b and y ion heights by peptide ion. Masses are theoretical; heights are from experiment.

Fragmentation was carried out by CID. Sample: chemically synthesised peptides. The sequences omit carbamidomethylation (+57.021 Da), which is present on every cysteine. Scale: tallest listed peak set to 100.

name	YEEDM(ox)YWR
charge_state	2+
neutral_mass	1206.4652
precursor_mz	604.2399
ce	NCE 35
|m/z|relative abundance|Annotation|
|---|---|---|
|175.12|3|y(1)+|
|293.11|29|b(2)+|
|336.15|1|y(4)++|
|361.20|12|y(2)+|
|393.67|4|y(5)++|
|422.16|9|b(3)+|
|458.19|4|y(6)++|
|522.71|6|y(7)++|
|524.26|16|y(3)+|
|537.18|9|b(4)+|
|671.30|14|y(4)+|
|684.22|7|b(5)+|
|786.32|28|y(5)+|
|847.28|6|b(6)+|
|915.37|100|y(6)+|
|1033.36|7|b(7)+|
|1044.41|7|y(7)+|

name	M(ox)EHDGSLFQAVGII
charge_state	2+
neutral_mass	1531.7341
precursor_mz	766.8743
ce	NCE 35
|m/z|relative abundance|Annotation|
|---|---|---|
|245.19|1|y(2)+|
|277.09|1|b(2)+|
|302.21|3|y(3)+|
|401.28|2|y(4)+|
|414.14|1|b(3)+|
|467.19|1|b(8)++|
|472.31|2|y(5)+|
|529.17|1|b(4)+|
|531.22|3|b(9)++|
|566.74|17|b(10)++|
|586.19|2|b(5)+|
|600.37|5|y(6)+|
|616.27|22|b(11)++|
|644.78|37|b(12)++|
|673.22|2|b(6)+|
|693.36|5|y(13)++|
|701.33|100|b(13)++|
|747.44|2|y(7)+|
|786.31|2|b(7)+|
|860.52|1|y(8)+|
|933.38|5|b(8)+|
|947.56|1|y(9)+|
|1004.58|1|y(10)+|
|1061.44|6|b(9)+|
|1119.60|1|y(11)+|
|1132.47|7|b(10)+|
|1231.54|15|b(11)+|
|1256.66|1|y(12)+|
|1288.56|6|b(12)+|
|1385.71|1|y(13)+|
|1401.65|1|b(13)+|

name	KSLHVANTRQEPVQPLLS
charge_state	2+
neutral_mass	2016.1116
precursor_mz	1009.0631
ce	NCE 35
|m/z|relative abundance|Annotation|
|---|---|---|
|329.22|1|b(3)+|
|332.22|1|y(3)+|
|429.27|9|y(4)+|
|466.28|3|b(4)+|
|504.29|1|b(9)++|
|557.33|3|y(5)+|
|565.35|6|b(5)+|
|568.32|2|b(10)++|
|634.35|5|y(11)++|
|636.38|2|b(6)+|
|656.40|1|y(6)+|
|681.37|1|b(12)++|
|691.38|1|y(12)++|
|730.90|5|b(13)++|
|750.43|2|b(7)+|
|753.45|9|y(7)+|
|776.43|2|y(14)++|
|794.93|42|b(14)++|
|843.46|20|b(15)++|
|851.47|3|b(8)+|
|882.49|6|y(8)+|
|900.00|30|b(16)++|
|901.50|4|y(16)++|
|945.02|15|y(17)++|
|956.54|100|b(17)++|
|1135.63|3|b(10)+|
|1166.65|3|y(10)+|
|1264.68|26|b(11)+|
|1267.70|6|y(11)+|
|1361.73|2|b(12)+|
|1381.74|4|y(12)+|
|1452.78|12|y(13)+|
|1460.80|13|b(13)+|
|1551.85|5|y(14)+|
|1588.86|20|b(14)+|
|1688.91|1|y(15)+|
|1801.99|1|y(16)+|
|1889.02|1|y(17)+|

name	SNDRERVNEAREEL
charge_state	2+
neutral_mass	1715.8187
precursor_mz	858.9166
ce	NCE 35
|m/z|relative abundance|Annotation|
|---|---|---|
|429.21|1|b(7)++|
|473.21|7|b(4)+|
|480.24|1|y(8)++|
|486.24|8|b(8)++|
|546.29|3|y(4)+|
|550.76|1|b(9)++|
|558.29|4|y(9)++|
|586.28|1|b(10)++|
|602.25|8|b(5)+|
|617.33|39|y(5)+|
|664.33|18|b(11)++|
|700.87|89|y(11)++|
|728.85|27|b(12)++|
|746.37|10|y(6)+|
|758.35|5|b(6)+|
|758.38|5|y(12)++|
|793.37|100|b(13)++|
|815.40|7|y(13)++|
|959.48|5|y(8)+|
|971.47|7|b(8)+|
|1100.51|12|b(9)+|
|1115.58|14|y(9)+|
|1171.55|2|b(10)+|
|1244.62|4|y(10)+|

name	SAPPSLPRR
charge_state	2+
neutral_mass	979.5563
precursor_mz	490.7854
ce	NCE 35
|m/z|relative abundance|Annotation|
|---|---|---|
|159.08|1|b(2)+|
|175.12|3|y(1)+|
|256.13|1|b(3)+|
|271.18|1|y(4)++|
|314.70|1|y(5)++|
|331.22|1|y(2)+|
|353.18|1|b(4)+|
|363.22|5|y(6)++|
|403.73|6|b(8)++|
|411.75|100|y(7)++|
|428.27|5|y(3)+|
|440.21|1|b(5)+|
|447.27|2|y(8)++|
|541.36|1|y(4)+|
|553.30|1|b(6)+|
|628.39|2|y(5)+|
|650.35|1|b(7)+|
|725.44|8|y(6)+|
|806.45|4|b(8)+|
|822.49|1|y(7)+|
|893.53|1|y(8)+|